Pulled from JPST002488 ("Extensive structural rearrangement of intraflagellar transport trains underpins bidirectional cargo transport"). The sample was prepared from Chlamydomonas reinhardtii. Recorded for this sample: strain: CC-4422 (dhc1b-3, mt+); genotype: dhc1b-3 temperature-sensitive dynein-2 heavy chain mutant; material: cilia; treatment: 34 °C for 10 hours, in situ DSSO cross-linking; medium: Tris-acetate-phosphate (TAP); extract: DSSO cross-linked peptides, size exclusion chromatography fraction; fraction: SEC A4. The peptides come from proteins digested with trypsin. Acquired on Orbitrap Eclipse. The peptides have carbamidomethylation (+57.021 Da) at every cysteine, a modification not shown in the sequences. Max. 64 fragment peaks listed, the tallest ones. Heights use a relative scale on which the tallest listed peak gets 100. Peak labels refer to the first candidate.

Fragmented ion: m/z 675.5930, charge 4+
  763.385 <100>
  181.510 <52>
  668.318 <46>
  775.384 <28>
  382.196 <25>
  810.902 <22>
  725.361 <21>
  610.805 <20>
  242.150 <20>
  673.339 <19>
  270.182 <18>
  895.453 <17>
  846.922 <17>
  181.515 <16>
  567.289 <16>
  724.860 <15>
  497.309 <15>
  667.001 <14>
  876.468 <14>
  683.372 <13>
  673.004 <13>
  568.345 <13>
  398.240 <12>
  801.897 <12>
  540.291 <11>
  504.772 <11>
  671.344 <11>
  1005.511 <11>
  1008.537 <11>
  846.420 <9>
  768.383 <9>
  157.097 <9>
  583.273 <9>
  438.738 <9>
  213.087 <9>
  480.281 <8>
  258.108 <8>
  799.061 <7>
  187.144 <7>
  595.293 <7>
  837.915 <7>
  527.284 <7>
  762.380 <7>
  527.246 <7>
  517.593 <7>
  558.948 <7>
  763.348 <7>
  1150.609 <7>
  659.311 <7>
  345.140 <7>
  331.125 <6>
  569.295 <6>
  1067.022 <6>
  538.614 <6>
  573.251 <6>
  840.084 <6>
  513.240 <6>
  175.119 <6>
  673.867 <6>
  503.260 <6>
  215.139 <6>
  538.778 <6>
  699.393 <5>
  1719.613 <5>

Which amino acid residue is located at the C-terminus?
Arginine (R)

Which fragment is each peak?
y1 +R at 175.119, y5 at 595.293, y7 +PA at 763.385, y7^2 at 382.196, y8 +L at 876.468, y8^2 at 438.738, y9 +E at 1005.511, y9^2 at 503.260, y10^2 +A at 538.778, y11^2 +G at 567.289, y12^2 +S at 610.805, y13^2 +D at 668.318, y14^2 +L at 724.860, y15^2 +T at 775.384, y16^2 +A at 810.902, y17^2 +A at 846.420, y20^3 +PDL at 673.004, b2 +GV at 157.097, b3 +L at 270.182, b4 +Q at 398.240, b5 +V at 497.309, b6 +A at 568.345, b7 +D at 683.372, b9 +PD at 895.453, b10 +L at 1008.537, b12 +AA at 1150.609, y13-18^2 at 659.311, y16-18^2 at 801.897, y17-17^2 at 837.915, b5-17 at 480.281, parent-17^4 at 671.344, int TL-28 at 187.144, int DP at 213.087, int TL at 215.139, int LQ at 242.150, int GAE at 258.108, int DSGA at 331.125, int SGAE at 345.140, int PDLAAT at 569.295, y20^3+i at 673.339, y14^2+i at 725.361, y17^2+i at 846.922

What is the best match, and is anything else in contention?
GVLQVADPDLAATLDSGAELPAGPHER
Reliability: very high